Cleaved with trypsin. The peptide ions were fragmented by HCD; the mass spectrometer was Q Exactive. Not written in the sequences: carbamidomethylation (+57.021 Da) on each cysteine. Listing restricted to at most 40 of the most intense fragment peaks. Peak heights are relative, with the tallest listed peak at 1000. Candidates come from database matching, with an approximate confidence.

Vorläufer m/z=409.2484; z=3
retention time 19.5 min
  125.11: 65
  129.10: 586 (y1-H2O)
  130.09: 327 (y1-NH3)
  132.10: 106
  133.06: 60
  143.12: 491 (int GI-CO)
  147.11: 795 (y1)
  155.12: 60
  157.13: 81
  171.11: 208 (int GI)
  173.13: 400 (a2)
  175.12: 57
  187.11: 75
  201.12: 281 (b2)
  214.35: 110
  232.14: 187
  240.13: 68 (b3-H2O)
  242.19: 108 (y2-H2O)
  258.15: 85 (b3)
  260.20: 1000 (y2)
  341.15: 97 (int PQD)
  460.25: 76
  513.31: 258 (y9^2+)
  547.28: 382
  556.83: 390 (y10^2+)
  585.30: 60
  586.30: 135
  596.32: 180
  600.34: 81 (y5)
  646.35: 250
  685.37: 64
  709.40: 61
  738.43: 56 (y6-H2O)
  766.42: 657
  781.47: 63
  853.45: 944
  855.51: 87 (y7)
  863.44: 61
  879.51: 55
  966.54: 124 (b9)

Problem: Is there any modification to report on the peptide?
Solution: Nope.

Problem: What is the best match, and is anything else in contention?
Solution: LSGIVRPQDIK [99%]

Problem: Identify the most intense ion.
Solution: Assignment for m/z 260.20: y2, i.e. the last 2 residues (IK), charge 1+.

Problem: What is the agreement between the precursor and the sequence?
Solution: The m/z should be 409.2470 in theory, so the error is +3.5 ppm.

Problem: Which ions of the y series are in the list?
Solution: y1, y2, y5, y7, y9 and y10.